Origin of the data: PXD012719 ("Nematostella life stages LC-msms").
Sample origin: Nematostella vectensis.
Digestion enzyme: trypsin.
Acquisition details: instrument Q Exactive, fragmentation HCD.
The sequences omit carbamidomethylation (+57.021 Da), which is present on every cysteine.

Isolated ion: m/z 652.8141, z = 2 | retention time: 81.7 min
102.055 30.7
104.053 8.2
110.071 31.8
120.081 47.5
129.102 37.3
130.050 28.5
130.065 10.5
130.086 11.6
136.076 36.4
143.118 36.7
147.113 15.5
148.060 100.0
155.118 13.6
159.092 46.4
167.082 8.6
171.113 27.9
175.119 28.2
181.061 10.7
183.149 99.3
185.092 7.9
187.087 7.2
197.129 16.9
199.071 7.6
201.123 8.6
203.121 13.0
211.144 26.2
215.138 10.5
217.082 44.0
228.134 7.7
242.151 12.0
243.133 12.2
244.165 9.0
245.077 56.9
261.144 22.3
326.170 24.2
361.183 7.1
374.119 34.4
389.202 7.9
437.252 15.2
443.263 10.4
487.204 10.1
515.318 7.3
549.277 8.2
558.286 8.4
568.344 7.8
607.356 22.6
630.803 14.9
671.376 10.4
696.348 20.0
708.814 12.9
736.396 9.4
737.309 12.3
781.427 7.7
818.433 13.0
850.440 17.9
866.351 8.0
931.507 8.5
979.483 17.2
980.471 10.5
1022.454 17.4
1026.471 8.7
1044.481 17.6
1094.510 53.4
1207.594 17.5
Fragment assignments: y1 148.060; y2 261.144; y4 389.202; y9 931.507; b2 245.077; b3 374.119; b4 487.204; b10 1044.481; y1-H2O 130.050; y2-H2O 243.133; b10-H2O 1026.471; a2 217.082; internal VAG 228.134; internal AGL 242.151; imm. E 102.055
Assignment: DEELDKSVAGLE (99%)
Mods: none; Elemental formula: C54H89N13O24; Calculated monoisotopic mass: 1303.6143 Da; Precursor mass error: -0.5 ppm; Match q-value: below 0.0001; Precursor neutral mass: 1303.614 Da; Order not shown by the fragments: D1-E2, D5-V8, A9-G10